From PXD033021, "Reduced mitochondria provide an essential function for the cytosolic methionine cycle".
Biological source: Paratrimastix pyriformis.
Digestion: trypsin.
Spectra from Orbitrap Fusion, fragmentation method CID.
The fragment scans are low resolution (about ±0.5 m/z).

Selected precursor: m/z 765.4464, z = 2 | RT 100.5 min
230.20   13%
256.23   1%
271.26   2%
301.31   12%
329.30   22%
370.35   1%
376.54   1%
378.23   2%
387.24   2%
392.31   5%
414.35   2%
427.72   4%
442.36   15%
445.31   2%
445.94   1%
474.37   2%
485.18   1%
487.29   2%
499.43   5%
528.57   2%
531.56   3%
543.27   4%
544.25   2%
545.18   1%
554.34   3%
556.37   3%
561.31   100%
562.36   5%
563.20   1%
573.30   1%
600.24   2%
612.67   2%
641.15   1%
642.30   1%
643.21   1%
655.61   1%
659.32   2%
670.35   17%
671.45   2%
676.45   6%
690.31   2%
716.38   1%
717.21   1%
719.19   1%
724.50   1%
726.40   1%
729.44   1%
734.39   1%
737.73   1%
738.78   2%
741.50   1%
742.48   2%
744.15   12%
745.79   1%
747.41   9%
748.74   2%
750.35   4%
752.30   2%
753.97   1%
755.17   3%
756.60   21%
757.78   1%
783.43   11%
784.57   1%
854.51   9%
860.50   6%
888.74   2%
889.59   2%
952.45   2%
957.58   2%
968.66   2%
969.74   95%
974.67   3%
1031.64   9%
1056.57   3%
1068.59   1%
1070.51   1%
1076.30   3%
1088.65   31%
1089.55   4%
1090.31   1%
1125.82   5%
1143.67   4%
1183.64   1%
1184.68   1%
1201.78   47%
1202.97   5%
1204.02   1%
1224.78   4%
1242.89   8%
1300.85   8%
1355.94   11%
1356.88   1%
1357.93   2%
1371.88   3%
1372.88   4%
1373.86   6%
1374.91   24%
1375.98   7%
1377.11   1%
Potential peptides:
- (tmt)-VLGGNIADSSVIR | firm
Mass error: +0.4 ppm; Bonds covered: 12 of 12; Precursor neutral mass: 1528.878 Da
Fragment assignments: y5 561.31; b8 969.74; y12 1201.78; y11 1088.65; b1 329.30; p-H2O++ 756.60; b5 670.35; b2 442.36; a1 301.31; b6 783.43; b12 1355.94; y7 747.41; b7 854.51; y10 1031.64; b11 1242.89; y8 860.50; y6 676.45; y5 M+1 562.36; b3 499.43; b10-H2O 1125.82; y12 M+1 1202.97; y11 M+1 1089.55; b10 1143.67; b11-H2O 1224.78; y5-H2O 543.27; b4 556.37; y9 974.67; b9 1056.57; y9-NH3 957.58; b8-NH3 952.45; y3 387.24; y6-NH3 659.32; a2 414.35; a4 528.57; b5 M+1 671.45; y5-H2O M+1 544.25; b6 M+1 784.57; b12 M+1 1356.88